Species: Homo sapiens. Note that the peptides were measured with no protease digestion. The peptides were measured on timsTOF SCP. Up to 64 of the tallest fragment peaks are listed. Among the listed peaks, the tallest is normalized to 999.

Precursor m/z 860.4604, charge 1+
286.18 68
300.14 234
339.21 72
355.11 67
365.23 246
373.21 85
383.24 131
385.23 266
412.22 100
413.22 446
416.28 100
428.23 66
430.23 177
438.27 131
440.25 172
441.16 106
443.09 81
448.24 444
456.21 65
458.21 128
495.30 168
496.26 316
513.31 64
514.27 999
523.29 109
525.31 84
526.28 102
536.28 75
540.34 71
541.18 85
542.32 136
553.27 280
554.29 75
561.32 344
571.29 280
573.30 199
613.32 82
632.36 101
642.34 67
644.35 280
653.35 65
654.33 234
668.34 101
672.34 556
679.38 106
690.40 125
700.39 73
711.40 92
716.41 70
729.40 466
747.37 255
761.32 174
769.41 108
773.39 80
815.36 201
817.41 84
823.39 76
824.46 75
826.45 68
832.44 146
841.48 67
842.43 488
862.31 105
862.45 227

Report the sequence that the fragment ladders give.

The precursor appears at m/z 860.4604 with charge 1+; its neutral mass is 859.453 Da.

y ladder, starting at 19.018 for water plus a proton, read from the C-terminus:
y(n) 448.24: +429.22 = an open gap
y(n) 561.32: +113.08 = L/I
y(n) 632.36: +71.04 = A
y(n) 729.40: +97.04 = P
Mass difference, last y ion to MH+: 131.06 = M

b series, read from the N-terminus, starting from a proton (1.007):
b(n) 300.14: +299.13 = an open gap
b(n) 413.22: +113.08 = L/I
b(n) 514.27: +101.05 = T
b(n) 571.29: +57.02 = G
b(n) 672.34: +101.05 = T
Final b -> MH+ less water: 170.11 = a gap that may be A + V, or G + L/I (this step gives no order)

The steps fix MPALTGT(170.11 Da), where a mass stands for residues that they leave open. Mass does not tell L from I, so L stands for either.

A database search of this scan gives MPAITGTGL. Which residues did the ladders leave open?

- GL: calculated 170.106, observed 170.11
The peptide's calculated mass is 859.447 Da.

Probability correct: 0.99
Assigned peaks:
- 286.18: int AIT
- 300.14: b3
- 373.21: int ITGT
- 385.23: a4
- 413.22: b4
- 430.23: y5-H2O
- 440.25: int PAITG
- 448.24: y5
- 496.26: b5-H2O
- 514.27: b5
- 561.32: y6
- 571.29: b6
- 632.36: y7
- 644.35: a7
- 654.33: b7-H2O
- 672.34: b7
- 711.40: y8-H2O
- 729.40: y8
- 842.43: precursor-H2O